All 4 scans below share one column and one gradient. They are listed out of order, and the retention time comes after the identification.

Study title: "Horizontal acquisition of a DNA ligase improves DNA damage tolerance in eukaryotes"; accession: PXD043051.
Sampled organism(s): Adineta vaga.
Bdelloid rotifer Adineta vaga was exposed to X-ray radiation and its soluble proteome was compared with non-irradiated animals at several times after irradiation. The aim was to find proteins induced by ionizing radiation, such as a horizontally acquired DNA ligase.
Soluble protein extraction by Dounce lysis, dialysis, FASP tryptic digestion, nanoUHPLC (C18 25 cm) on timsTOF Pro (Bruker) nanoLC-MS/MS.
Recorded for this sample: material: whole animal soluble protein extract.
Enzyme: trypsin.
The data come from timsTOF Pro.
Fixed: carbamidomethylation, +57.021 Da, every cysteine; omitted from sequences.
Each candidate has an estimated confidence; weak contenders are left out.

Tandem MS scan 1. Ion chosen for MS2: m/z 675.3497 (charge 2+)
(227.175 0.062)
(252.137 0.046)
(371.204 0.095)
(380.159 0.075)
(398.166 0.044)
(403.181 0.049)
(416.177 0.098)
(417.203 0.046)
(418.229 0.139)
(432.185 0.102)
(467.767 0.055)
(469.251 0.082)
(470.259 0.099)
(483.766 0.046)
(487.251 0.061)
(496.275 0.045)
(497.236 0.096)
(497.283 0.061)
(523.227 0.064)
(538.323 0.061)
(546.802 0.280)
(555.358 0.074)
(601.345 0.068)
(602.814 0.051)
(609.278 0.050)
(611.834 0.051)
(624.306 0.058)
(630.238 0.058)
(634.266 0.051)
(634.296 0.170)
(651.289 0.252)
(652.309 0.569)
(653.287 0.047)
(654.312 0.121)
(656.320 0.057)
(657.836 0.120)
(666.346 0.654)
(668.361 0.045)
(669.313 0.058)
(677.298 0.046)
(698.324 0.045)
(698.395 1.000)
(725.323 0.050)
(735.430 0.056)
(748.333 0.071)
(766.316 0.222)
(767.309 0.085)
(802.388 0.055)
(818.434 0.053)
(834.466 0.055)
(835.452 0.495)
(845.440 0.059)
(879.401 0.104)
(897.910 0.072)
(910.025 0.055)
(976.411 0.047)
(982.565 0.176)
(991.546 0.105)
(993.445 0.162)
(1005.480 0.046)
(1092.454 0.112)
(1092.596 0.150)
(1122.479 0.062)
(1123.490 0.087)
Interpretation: EQTGVHPQQIGR - 99%
Fragment annotation:
m/z 398.166: b_4-H2O
m/z 416.177: b_4
m/z 418.229: y_7(2+)
m/z 467.767: y_8(2+)
m/z 496.275: y_9(2+)
m/z 497.236: b_5-H2O
m/z 546.802: y_10(2+)
m/z 601.345: y_5
m/z 634.296: b_6-H2O
m/z 652.309: b_6
m/z 666.346: p-H2O(2+)
m/z 698.395: y_6
m/z 818.434: y_7-NH3
m/z 835.452: y_7
m/z 991.546: y_9
m/z 1005.480: b_9
m/z 1092.596: y_10
RT: 36.3 min

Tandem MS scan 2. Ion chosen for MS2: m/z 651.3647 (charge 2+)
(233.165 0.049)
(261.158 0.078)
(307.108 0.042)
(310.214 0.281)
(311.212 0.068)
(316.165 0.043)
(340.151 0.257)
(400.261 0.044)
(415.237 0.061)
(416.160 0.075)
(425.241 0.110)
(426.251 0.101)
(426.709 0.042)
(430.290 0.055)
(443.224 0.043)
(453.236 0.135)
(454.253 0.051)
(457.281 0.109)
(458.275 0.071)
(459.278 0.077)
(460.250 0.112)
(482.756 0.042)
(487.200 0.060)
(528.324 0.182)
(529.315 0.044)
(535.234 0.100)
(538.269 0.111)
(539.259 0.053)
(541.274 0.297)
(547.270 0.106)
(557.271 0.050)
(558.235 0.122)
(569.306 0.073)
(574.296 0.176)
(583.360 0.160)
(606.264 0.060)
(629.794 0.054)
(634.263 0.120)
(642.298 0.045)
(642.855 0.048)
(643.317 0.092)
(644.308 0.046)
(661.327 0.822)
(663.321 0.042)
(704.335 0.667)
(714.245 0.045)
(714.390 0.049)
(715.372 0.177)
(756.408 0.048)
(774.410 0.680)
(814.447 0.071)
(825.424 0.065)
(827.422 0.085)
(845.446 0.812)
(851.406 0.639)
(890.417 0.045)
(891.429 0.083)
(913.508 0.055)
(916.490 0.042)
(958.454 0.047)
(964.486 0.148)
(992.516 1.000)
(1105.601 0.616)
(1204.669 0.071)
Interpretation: PVIFALSNPTSR - 99%
Fragment annotation:
m/z 233.165: int IF-CO
m/z 261.158: int IF
m/z 310.214: b_3
m/z 443.224: y_4-NH3
m/z 457.281: b_4
m/z 460.250: y_4
m/z 528.324: b_5
m/z 557.271: y_5-NH3
m/z 574.296: y_5
m/z 642.855: p-NH3(2+)
m/z 643.317: y_6-H2O
m/z 661.327: y_6
m/z 756.408: y_7-H2O
m/z 774.410: y_7
m/z 845.446: y_8
m/z 992.516: y_9
m/z 1105.601: y_10
m/z 1204.669: y_11
RT: 56.4 min

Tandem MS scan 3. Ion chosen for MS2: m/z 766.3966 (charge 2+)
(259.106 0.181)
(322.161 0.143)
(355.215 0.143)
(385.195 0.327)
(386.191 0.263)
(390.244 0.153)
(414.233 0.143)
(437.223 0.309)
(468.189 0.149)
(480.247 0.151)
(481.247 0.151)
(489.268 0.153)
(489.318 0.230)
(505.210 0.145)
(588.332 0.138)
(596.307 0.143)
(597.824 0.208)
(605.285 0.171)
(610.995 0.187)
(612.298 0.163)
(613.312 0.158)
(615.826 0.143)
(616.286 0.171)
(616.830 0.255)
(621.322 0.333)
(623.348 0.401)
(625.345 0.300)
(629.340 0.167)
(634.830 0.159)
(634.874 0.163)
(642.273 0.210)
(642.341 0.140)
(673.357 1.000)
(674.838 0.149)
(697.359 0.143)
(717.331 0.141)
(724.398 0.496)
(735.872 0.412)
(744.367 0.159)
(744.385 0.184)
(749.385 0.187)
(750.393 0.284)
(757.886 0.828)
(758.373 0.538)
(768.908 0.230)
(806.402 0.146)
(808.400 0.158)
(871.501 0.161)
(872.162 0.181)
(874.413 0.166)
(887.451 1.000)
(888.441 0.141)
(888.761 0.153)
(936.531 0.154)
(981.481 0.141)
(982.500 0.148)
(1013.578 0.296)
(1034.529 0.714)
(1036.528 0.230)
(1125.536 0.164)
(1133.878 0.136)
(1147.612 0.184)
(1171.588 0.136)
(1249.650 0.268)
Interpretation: WPTLFYTAYLEK - 99%
Fragment annotation:
m/z 385.195: b_3
m/z 615.826: y_10-H2O(2+)
m/z 623.348: y_5
m/z 673.357: y_11(2+)
m/z 724.398: y_6
m/z 757.886: p-NH3(2+)
m/z 808.400: b_6
m/z 887.451: y_7
m/z 1034.529: y_8
m/z 1125.536: b_9-H2O
m/z 1147.612: y_9
RT: 96.4 min

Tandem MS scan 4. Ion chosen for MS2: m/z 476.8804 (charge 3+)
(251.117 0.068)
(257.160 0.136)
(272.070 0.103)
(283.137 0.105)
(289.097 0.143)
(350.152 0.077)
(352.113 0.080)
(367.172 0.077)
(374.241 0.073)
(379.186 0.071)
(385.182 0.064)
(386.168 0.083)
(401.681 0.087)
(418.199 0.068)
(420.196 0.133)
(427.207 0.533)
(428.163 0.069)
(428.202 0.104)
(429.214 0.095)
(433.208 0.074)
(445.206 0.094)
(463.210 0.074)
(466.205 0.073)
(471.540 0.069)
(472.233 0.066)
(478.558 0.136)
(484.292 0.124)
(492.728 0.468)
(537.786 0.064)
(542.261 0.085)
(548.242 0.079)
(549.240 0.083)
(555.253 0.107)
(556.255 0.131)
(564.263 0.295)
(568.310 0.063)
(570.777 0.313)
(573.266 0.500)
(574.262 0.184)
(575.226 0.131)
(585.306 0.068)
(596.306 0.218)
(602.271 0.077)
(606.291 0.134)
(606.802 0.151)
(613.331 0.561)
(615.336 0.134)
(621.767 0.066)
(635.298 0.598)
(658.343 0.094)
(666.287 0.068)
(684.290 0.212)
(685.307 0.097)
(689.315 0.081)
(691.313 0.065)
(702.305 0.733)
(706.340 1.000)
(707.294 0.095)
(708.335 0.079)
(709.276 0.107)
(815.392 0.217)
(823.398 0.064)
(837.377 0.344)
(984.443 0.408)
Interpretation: CGAGVFMAAHHDR - 99%
Fragment annotation:
m/z 289.097: b_3
m/z 350.152: int FMA
m/z 427.207: y_3
m/z 492.728: y_8(2+)
m/z 542.261: y_9(2+)
m/z 564.263: y_4
m/z 570.777: y_10(2+)
m/z 606.291: y_11(2+)
m/z 635.298: y_5
m/z 689.315: y_6-NH3
m/z 706.340: y_6
m/z 837.377: y_7
m/z 984.443: y_8
RT: 13.6 min